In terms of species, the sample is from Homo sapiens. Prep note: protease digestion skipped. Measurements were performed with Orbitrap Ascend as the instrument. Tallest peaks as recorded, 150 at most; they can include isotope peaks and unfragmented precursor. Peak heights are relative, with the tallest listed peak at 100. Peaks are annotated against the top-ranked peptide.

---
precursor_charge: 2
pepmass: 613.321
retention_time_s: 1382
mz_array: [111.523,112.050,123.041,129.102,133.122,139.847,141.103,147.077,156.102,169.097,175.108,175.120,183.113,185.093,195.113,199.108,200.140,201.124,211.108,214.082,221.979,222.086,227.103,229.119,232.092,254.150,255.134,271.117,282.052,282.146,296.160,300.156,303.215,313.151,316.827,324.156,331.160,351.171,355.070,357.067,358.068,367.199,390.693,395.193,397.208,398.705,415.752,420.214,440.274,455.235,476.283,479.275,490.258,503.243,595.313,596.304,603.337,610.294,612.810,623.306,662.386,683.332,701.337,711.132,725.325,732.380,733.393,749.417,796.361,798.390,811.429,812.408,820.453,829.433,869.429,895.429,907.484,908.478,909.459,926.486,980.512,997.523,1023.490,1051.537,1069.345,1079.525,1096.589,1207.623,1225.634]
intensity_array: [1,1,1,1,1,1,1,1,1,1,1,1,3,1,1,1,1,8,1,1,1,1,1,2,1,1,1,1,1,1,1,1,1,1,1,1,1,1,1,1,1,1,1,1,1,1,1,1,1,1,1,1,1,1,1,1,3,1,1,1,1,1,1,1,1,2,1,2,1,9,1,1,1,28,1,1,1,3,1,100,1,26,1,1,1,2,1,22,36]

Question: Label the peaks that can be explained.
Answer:
303.215,y2
440.274,y3
603.337,y4
732.380,y5
829.433,y6
926.486,y7
997.523,y8
1096.589,y9
229.119,b2
300.156,b3
397.208,b4
623.306,b6
1079.525,b9
129.102,y1-H2O
811.429,y6-H2O
812.408,y6-NH3
908.478,y7-H2O
909.459,y7-NH3
455.235,y7-NH3++
490.258,y8-H2O++
211.108,b2-H2O
282.146,b3-H2O
201.124,a2
595.313,a6
1051.537,a9
1225.634,p
141.103,int(AP-CO)
169.097,int(AP)
195.113,int(PP)
199.108,int(PE-CO)
227.103,int(PE)
324.156,int(PPE)
395.193,int(APPE)

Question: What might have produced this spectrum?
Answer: EVAPPEYHRK
Conf.: very strong
Next best: -

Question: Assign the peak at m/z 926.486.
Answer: m/z 926.486 = y7; the last 7 residues (PPEYHRK), charge 1+.